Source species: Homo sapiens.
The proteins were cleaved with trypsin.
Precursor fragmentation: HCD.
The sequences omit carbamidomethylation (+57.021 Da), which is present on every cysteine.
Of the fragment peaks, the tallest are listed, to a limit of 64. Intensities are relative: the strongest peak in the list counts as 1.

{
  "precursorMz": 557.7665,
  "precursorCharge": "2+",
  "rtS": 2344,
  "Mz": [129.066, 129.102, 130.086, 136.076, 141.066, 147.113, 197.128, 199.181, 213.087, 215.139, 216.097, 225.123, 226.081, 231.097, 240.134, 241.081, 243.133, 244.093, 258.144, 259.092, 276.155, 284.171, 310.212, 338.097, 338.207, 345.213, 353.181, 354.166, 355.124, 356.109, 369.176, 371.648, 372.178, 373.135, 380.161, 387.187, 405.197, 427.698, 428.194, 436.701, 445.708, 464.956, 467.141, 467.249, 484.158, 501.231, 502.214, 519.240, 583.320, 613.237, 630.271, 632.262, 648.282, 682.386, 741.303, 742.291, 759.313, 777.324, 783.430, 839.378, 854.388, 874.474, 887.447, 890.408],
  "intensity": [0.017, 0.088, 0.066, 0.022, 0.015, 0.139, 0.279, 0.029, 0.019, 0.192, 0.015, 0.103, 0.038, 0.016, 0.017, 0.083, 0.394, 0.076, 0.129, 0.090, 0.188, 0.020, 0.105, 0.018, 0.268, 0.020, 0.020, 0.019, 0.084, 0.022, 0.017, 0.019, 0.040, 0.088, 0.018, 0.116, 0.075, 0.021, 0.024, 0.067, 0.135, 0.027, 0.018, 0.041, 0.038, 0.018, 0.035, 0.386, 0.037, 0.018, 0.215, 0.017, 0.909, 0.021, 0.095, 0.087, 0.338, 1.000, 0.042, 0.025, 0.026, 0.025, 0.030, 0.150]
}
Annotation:
- 147.113: y1
- 276.155: y2
- 405.197: y3
- 519.240: y4
- 648.282: y5
- 777.324: y6
- 890.408: y7
- 445.708: y7++
- 225.123: b2
- 338.207: b3
- 467.249: b4
- 839.378: b7
- 129.102: y1-H2O
- 130.086: y1-NH3
- 258.144: y2-H2O
- 387.187: y3-H2O
- 501.231: y4-H2O
- 502.214: y4-NH3
- 630.271: y5-H2O
- 759.313: y6-H2O
- 380.161: y6-H2O++
- 436.701: y7-H2O++
- 197.128: a2
- 310.212: a3
- 215.139: LE-CO internal
- 216.097: EN-CO internal
- 226.081: EN-H2O internal
- 231.097: EE-CO internal
- 241.081: EE-H2O internal
- 243.133: LE internal
- 244.093: EN internal
- 259.092: EE internal
- 354.166: LEE-H2O internal
- 355.124: EEN-H2O internal
- 372.178: LEE internal
- 373.135: EEN internal
Putative peptide: [Gln->pyro-Glu]-QLLEENEEK (99%)
Mods: cyclisation to pyroglutamate on the N-terminus | Molecular formula: C47H75N11O20 | Matched intensity: 89% | Backbone bonds with an ion: 7 of 8 | Taxon: Homo sapiens | Observed mass: 1113.518 Da | Residues whose order the peaks leave open: Q1-L2